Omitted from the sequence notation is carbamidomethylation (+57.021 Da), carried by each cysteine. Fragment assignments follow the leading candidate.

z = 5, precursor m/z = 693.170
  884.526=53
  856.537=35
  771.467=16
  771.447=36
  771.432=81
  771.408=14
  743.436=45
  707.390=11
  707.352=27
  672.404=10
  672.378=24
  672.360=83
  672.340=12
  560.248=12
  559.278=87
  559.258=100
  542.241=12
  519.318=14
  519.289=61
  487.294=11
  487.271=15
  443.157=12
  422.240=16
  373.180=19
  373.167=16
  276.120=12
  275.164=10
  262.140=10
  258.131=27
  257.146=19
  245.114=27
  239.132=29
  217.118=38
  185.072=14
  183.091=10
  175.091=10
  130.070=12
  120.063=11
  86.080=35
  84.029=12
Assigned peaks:
275.164: y(2)+ +QK
422.240: y(3)+ +F
519.289: y(4)+ +P
707.352: y(6)+ +GM
559.258: b(5)+
672.340: b(6)+ +I
771.408: b(7)+ +V
542.241: b(5)-NH3+
Putative IDs:
- VRGMDIVIVTTANTDEEARELLTQVGMPFQK - 0.60
- anything else - 0.40

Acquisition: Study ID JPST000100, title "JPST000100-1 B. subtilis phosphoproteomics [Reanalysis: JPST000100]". This sample is of Bacillus subtilis origin. The sample: extract: phosphopeptide enrichment. Proteolytic enzyme: trypsin. Instrument used: TripleTOF 5600.